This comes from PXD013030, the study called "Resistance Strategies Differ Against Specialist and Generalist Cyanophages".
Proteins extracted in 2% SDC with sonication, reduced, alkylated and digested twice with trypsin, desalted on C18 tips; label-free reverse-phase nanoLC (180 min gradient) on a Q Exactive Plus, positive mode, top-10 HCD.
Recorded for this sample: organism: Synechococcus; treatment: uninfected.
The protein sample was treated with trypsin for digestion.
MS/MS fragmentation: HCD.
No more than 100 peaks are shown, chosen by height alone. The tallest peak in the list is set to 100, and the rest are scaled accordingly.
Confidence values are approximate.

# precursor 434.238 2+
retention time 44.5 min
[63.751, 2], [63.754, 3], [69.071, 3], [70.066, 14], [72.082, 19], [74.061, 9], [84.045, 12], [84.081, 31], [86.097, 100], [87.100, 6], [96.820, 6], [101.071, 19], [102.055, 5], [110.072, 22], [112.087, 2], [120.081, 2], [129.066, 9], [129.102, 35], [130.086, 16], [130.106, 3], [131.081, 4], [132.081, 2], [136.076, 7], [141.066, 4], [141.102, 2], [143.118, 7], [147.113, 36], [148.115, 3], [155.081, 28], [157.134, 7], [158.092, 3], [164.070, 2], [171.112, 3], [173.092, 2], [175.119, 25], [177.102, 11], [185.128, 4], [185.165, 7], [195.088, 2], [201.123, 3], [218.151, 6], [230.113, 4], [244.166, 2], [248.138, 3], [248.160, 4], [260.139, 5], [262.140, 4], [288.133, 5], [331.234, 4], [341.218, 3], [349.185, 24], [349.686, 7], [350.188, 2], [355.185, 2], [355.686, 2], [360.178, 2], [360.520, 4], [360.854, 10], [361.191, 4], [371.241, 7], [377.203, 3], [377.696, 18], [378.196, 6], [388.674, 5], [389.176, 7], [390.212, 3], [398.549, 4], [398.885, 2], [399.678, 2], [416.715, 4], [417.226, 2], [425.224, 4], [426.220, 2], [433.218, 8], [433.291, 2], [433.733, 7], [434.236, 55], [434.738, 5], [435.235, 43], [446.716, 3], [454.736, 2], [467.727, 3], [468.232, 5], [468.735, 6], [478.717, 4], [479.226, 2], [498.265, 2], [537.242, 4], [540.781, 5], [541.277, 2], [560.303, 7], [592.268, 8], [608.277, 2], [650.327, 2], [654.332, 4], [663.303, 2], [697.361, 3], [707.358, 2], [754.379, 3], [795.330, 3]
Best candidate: LGHNDLAK (confidence 99%)
Mods: none | Chemical formula: C37H62N12O12 | Explained intensity: 50% | Cleavages seen: 6 of 7 | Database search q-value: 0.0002 | Observed mass: 866.461 Da
Annotated peaks:
86.097 → Imm-L/I
434.236 → prec++
147.113 → y1+
129.102 → y1-H2O+
84.081 → Imm-K-NH3
349.185 → y6++
110.072 → Imm-H
377.696 → y7++
130.086 → y1-NH3+
143.118 → a2+
560.303 → y5+
349.686 → y6++ isotope
218.151 → y2+
87.100 → Imm-L/I isotope
378.196 → y7++ isotope
434.738 → prec++ isotope
537.242 → b5+
331.234 → y3+
361.191 → b7++
201.123 → y2-NH3+
754.379 → y7+
697.361 → y6+
148.115 → y1+ isotope
130.106 → y1-H2O+ isotope
171.112 → b2+
350.188 → y6++ 2nd isotope
650.327 → b6+